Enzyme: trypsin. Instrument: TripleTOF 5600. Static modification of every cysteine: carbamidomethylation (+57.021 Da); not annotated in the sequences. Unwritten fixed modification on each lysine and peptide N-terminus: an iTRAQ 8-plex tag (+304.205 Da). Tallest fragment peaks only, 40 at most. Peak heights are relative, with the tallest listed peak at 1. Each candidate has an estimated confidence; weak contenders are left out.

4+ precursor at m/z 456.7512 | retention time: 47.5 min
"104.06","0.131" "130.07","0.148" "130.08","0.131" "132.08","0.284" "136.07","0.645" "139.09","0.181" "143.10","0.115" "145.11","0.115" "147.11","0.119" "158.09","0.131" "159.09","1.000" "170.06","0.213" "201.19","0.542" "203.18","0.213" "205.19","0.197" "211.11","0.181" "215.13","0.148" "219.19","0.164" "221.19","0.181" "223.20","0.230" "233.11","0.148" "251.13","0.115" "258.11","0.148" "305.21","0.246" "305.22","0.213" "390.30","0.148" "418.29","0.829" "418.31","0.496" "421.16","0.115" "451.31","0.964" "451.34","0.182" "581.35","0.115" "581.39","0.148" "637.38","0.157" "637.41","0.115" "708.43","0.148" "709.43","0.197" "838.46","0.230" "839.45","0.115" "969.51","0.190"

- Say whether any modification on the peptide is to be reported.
  No, nothing to report.

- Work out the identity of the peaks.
    451.31 y1 +K
  637.41 y2 +W
  708.43 y3 +A
  418.29 b1 +L
  581.35 b2 +Y
  709.43 b3 +Q
  838.46 b4 +E
  969.51 b5 +M
  390.30 a1
  104.06 imm. M
  136.07 imm. Y
  159.09 imm. W

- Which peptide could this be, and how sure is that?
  {"LYQEMFAWK": "very strong"}

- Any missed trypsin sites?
  None were missed.

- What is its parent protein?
  AAA+ ATPase domain-containing protein (DYNC1H1, A0ABI7XU61), residues 982 to 990.

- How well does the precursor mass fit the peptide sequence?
  Computed m/z 456.7548, giving -7.9 ppm error.

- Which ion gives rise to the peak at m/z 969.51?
  The signal at m/z 969.51 corresponds to b5, namely the first 5 residues (LYQEM), charge 1+.